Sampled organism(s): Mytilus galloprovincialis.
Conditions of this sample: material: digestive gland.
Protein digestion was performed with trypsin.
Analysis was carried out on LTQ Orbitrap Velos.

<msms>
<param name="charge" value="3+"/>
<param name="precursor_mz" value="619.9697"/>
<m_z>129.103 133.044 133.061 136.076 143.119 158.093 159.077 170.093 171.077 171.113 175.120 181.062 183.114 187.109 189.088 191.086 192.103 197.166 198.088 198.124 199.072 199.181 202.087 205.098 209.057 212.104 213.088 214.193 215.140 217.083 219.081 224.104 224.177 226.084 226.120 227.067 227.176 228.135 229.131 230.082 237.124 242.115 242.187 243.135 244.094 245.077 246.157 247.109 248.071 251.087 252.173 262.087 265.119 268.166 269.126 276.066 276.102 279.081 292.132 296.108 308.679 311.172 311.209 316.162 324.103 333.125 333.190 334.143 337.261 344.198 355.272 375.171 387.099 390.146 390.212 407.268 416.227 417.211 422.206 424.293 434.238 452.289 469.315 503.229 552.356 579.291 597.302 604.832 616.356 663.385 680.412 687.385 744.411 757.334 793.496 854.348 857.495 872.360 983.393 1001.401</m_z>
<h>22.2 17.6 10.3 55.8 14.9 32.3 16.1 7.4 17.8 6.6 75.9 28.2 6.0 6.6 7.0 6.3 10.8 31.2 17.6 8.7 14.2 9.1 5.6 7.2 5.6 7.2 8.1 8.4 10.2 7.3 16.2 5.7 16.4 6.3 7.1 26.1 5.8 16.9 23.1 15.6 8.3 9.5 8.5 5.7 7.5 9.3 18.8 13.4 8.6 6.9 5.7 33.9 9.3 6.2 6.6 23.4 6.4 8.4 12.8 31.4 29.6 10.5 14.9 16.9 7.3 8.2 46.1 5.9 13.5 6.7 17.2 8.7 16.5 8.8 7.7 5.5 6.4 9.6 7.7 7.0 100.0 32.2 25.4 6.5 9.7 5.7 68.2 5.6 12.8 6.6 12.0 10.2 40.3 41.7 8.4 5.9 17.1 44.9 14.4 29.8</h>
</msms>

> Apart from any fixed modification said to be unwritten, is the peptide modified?
The answer is yes: oxidation on M5 and carbamidomethylation on C11.

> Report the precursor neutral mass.
Using (m/z − 1.00728) × 3, the mass is 1856.887 Da.

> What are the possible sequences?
{"KLLNM[+15.9949]AGIEDC[+57.0215]YTSAR": "99%"}

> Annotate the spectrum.
y1 at 175.12; y2 at 246.16; y3 at 333.19; y4 at 434.24; y5 at 597.30; y6 at 757.33; y7 at 872.36; y8 at 1001.40; b2 at 242.19; b3 at 355.27; b4 at 469.32; b5 at 616.36; b5^2 at 308.68; b6 at 687.39; b6^2 at 344.20; b7 at 744.41; b8 at 857.50; y1-17 at 158.09; y2-17 at 229.13; y3-17 at 316.16; y4-18 at 416.23; y4-17 at 417.21; y5-18 at 579.29; y7-18 at 854.35; y8-18 at 983.39; b2-18 at 224.18; b3-18 at 337.26; b4-17 at 452.29; b5-64 at 552.36; b7-64 at 680.41; b8-64 at 793.50; a2 at 214.19; int(GI-28) at 143.12; int(SA) at 159.08; int(TS-18) at 171.08; int(GI) at 171.11; int(TS) at 189.09; int(M[+15.9949]A-28) at 191.09; int(LL-28) at 199.18; int(IE-28) at 215.14; int(ED-28) at 217.08; int(M[+15.9949]A) at 219.08; int(ED-18) at 227.07; int(LL) at 227.18; int(LN) at 228.14; int(YT-28) at 237.12; int(IE) at 243.14; int(ED) at 245.08; int(YT-18) at 247.11; int(DC[+57.0215]-28) at 248.07; int(NM[+15.9949]) at 262.09; int(YT) at 265.12; int(DC[+57.0215]) at 276.07; int(M[+15.9949]AG) at 276.10; int(C[+57.0215]Y-28) at 296.11; int(C[+57.0215]Y) at 324.10; int(NM[+15.9949]A) at 333.13; int(LNM[+15.9949]) at 375.17; int(NM[+15.9949]AG) at 390.15; imm. C(cam) at 133.04; imm. Y at 136.08

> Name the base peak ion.
Assignment for m/z 434.238: y4, i.e. the last 4 residues (TSAR), charge 1+.

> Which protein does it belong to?
Small ribosomal subunit protein uS5 (MGAL_10B072750, A0A8B6HN22), residues 256 to 271.

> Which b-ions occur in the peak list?
b2, b3, b4, b5, b6, b7 and b8.